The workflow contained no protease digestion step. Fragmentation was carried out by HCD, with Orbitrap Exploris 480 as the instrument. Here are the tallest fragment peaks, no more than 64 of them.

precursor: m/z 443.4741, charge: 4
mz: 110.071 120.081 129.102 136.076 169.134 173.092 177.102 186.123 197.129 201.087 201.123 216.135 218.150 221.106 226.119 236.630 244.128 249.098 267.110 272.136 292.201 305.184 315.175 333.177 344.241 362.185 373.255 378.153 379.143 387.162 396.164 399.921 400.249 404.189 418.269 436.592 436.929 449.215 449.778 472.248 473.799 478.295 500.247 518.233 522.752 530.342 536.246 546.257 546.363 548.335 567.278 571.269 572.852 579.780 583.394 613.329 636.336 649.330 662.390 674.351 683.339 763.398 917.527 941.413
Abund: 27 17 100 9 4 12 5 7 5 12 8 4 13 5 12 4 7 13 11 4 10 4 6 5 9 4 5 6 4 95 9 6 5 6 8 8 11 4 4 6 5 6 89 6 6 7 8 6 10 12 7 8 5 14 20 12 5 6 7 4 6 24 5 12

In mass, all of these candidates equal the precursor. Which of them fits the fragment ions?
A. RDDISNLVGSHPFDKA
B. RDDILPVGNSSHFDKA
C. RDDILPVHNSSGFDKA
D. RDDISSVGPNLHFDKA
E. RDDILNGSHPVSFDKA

E, i.e. RDDILNGSHPVSFDKA.

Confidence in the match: 99%
Annotated peaks:
imm H	110.071
imm F	120.081
int(PV-CO)	169.134
int(PV)	197.129
y2-NH3	201.123
int(DK-CO)	216.135
y2	218.150
int(DK)	244.128
b2	272.136
y3	333.177
b3	387.162
int(NGSH)	396.164
a4	472.248
b4	500.247
int(PVSFD)	546.257
y5	567.278
y11-NH3²⁺	571.269
y11²⁺	579.780
b5	613.329
int(PVSFDK)	674.351
y7	763.398